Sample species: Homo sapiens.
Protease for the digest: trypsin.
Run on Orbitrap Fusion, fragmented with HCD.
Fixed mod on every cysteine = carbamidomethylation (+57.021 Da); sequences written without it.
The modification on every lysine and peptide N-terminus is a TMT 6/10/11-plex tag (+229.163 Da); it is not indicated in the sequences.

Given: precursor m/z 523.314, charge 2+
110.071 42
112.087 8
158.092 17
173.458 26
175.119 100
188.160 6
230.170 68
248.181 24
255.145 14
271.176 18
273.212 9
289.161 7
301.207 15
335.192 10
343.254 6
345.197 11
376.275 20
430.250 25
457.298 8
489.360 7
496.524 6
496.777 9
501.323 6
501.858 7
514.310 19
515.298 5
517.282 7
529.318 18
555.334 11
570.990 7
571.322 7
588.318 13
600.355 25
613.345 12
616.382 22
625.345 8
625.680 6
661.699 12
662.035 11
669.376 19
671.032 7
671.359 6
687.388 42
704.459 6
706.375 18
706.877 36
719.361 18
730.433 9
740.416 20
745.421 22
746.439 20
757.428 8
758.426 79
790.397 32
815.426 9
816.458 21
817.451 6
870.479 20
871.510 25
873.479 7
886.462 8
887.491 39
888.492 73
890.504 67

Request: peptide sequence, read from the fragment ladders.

Precursor: m/z 523.314; charge: 2+; neutral mass: 1044.613 Da.

For the y series, read from the C-terminus and start from water plus a proton (19.018):
y1 175.119: +156.101 = R
y? 616.382: +441.263 = a stretch of undetermined residues
y? 745.421: +129.039 = E
Step from the final y ion to the whole peptide (MH+): 300.20 = A with the terminal +229.16

From the N-terminus, the b series, with one proton (1.007) as its origin:
b1 301.207: +300.200 = A with the terminal +229.16
b2 430.250: +129.043 = E
b3 529.318: +99.068 = V
b4 600.355: +71.037 = A
b5 687.388: +87.033 = S
b6 758.426: +71.038 = A
b7 871.510: +113.084 = L/I
MH+ - H2O - last b ion: 156.10 = R

The peptide in the match is AEVASALR, at 1044.613 Da by calculation. Note that the steps do not separate L from I.

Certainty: 99%
Assigned peaks:
ion	m/z
imm. R-NH3	112.087
y1-NH3+	158.092
y1+	175.119
intact tag	230.170
y2-NH3+	271.176
a1+	273.212
b1+	301.207
b2+	430.250
a3+	501.323
p-H2O++	514.310
b3+	529.318
b4+	600.355
y6+	616.382
b5-H2O+	669.376
b5+	687.388
a6+	730.433
b6-H2O+	740.416
y7+	745.421
b6+	758.426
b7+	871.510